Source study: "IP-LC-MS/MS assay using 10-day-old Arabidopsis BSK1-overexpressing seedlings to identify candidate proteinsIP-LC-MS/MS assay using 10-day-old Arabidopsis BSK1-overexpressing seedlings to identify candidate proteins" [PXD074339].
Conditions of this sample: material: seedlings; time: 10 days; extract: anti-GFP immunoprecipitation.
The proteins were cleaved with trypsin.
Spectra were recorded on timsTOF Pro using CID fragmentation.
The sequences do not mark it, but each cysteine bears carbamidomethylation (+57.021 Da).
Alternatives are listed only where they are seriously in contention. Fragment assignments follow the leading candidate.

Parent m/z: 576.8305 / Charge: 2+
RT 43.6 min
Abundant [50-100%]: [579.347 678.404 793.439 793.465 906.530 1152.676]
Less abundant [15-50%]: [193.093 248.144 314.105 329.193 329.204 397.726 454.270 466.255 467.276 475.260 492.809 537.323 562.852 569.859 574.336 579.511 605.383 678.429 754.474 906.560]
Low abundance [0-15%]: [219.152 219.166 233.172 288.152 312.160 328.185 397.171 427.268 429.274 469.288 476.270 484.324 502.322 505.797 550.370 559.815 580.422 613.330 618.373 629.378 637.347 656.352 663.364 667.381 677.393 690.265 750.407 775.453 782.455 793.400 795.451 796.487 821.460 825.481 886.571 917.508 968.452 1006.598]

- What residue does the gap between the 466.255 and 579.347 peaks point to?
  The difference is 113.092, which corresponds to leucine or isoleucine (L/I), residue mass 113.084.

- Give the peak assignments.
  [(219.152, "a_2"), (329.193, "y_3"), (466.255, "y_4"), (475.260, "b_4"), (574.336, "b_5"), (579.347, "y_5"), (678.404, "y_6"), (793.439, "y_7"), (906.530, "y_8")]

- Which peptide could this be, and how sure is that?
  FVIDVLHPGR
Posterior probability: 99%
Also possible: -